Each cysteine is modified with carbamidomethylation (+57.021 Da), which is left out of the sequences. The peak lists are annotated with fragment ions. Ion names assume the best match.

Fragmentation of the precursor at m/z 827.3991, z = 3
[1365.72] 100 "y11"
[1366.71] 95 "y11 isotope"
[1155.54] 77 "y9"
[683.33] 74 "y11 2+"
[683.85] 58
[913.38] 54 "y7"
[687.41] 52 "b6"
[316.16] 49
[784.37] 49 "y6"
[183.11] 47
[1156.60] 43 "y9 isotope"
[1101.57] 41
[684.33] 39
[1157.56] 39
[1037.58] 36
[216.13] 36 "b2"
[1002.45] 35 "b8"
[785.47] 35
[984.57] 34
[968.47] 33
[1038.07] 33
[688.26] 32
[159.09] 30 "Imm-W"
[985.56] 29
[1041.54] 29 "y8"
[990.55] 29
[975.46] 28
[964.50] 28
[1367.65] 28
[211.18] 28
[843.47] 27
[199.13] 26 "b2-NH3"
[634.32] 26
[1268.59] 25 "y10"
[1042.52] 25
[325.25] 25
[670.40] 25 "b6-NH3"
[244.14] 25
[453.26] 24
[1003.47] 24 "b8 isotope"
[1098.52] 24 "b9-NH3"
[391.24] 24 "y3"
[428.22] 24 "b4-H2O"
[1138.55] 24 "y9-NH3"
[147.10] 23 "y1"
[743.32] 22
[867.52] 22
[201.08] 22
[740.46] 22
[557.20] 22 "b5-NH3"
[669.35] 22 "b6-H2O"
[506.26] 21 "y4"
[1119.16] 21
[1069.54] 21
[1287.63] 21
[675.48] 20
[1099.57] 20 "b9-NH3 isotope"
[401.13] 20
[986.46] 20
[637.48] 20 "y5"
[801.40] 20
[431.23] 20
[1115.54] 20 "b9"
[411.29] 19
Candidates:
  NTTEQIWELPLNQEFMDMIK | almost certain
Calculated mass: 2479.1763 Da | Precursor error: -0.3 ppm | Matched intensity: 49% | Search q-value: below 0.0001 | Protein's organism: Nitrosopumilus maritimus | Residues whose order the peaks leave open: N1-T2, T3-I6, W7-E8, M18-I19

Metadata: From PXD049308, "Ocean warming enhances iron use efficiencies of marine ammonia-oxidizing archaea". Species of origin: Nitrosopumilus maritimus SCM1. Sample conditions: strain: SCM1; material: whole cells; medium: trace metal clean medium with 1 mM ammonia. Proteins were subjected to digestion with trypsin. Data acquired on Orbitrap Fusion. Fragment tolerance: 0.5 m/z.